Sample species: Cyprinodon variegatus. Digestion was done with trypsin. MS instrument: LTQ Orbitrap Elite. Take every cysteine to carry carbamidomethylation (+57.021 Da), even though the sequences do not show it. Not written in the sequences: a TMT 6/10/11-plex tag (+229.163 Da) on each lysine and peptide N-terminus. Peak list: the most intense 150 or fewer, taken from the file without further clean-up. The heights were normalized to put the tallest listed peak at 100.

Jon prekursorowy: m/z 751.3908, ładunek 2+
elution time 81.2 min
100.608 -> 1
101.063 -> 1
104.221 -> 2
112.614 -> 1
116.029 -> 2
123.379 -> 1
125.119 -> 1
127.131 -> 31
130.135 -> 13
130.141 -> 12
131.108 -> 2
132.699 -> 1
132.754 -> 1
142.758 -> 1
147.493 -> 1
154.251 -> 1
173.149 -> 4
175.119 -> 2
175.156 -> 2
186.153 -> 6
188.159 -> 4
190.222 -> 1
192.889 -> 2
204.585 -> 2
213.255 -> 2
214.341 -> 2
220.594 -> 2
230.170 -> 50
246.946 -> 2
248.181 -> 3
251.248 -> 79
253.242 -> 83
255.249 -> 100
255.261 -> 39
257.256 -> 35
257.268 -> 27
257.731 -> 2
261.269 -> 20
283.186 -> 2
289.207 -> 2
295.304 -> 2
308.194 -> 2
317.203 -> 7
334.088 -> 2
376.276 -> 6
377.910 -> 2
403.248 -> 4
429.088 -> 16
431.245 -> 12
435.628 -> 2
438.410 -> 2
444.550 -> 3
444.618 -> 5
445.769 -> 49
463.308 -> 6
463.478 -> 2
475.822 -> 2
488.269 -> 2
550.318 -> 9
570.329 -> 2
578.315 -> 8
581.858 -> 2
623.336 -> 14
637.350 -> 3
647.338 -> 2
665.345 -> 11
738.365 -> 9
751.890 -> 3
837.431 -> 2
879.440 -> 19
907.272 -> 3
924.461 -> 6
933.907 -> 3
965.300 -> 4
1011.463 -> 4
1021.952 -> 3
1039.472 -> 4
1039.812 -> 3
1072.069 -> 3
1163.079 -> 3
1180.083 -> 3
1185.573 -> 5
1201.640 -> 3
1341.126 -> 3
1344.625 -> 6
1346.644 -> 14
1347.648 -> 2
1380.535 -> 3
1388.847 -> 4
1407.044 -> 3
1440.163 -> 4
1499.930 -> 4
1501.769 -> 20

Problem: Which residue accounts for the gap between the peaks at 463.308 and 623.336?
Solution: Delta = 160.028; match: cysteine (C) with carbamidomethylation (residue mass 160.031).

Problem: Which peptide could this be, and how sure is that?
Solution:
1. SNFSVDCSK (near certain, 99%)

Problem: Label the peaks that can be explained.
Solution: reporter ion (127.131); reporter ion (130.135); reporter ion (130.141); tag ion (230.170); a1 (289.207); b1 (317.203); y1 (376.276); a2 (403.248); b2 (431.245); y2 (463.308); a3 (550.318); b3 (578.315); y3 (623.336); a4 (637.350); b4-H2O (647.338); b4 (665.345); y4 (738.365); y5 (837.431); b6 (879.440); y6 (924.461); b7 (1039.472); y8 (1185.573); precursor (1501.769)

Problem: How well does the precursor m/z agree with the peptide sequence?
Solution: The computed m/z is 751.3897; the error is therefore +1.5 ppm.

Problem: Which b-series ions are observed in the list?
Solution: b1, b2, b3, b4, b6 and b7.